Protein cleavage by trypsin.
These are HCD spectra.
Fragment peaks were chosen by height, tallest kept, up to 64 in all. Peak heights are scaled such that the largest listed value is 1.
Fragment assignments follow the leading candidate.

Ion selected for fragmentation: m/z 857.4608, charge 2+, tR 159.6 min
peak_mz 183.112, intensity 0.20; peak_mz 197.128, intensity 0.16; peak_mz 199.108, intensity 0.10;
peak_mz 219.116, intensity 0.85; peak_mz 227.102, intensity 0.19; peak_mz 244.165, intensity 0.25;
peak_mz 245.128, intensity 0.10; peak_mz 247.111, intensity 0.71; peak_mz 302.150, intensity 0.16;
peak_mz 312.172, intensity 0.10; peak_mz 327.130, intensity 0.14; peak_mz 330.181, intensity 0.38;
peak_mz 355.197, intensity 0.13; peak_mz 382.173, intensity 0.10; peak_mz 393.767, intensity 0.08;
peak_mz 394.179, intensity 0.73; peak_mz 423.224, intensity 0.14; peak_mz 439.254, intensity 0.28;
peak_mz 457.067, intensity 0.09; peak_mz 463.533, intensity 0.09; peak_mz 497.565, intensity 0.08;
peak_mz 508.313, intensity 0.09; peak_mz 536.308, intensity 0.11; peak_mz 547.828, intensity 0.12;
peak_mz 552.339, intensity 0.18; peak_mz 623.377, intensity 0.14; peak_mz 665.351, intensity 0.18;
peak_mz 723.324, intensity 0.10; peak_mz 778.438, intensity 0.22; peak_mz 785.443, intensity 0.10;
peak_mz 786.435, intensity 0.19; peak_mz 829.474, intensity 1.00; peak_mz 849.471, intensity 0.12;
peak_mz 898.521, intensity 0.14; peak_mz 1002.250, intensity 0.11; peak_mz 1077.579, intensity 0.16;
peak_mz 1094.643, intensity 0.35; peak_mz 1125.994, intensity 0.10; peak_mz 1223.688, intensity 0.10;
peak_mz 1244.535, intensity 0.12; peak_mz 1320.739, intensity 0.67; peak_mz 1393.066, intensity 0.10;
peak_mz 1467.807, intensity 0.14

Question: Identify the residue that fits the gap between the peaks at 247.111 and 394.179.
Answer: gap=147.068; residue=phenylalanine (F); residue mass=147.068

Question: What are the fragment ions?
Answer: 244.165 = y2+ +PK | 785.443 = y7+ | 898.521 = y8+ +I | 1094.643 = y10+ +PV | 547.828 = y10++ | 1223.688 = y11+ +E | 1320.739 = y12+ +P | 1467.807 = y13+ +F | 247.111 = b2+ +M(+15.99)V | 394.179 = b3+ +F | 355.197 = y3-H2O+ | 183.112 = b2-CH4SO+ | 330.181 = b3-CH4SO+ | 219.116 = a2+ | 197.128 = internal PV | 199.108 = internal PE-CO | 227.102 = internal PE | 245.128 = internal FP | 423.224 = internal PEPV | 439.254 = internal EPVI | 536.308 = internal PEPVI | 552.339 = internal PVIEI | 623.377 = internal PVIEIA | 665.351 = internal PEPVIE

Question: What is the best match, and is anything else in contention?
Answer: M(+15.99)VFPEPVIEIAVEPK 0.99

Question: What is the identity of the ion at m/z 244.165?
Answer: m/z 244.165 = y2+; the last 2 residues (PK), charge 1+.

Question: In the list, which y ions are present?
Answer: y2, y7, y8, y10, y11, y12 and y13.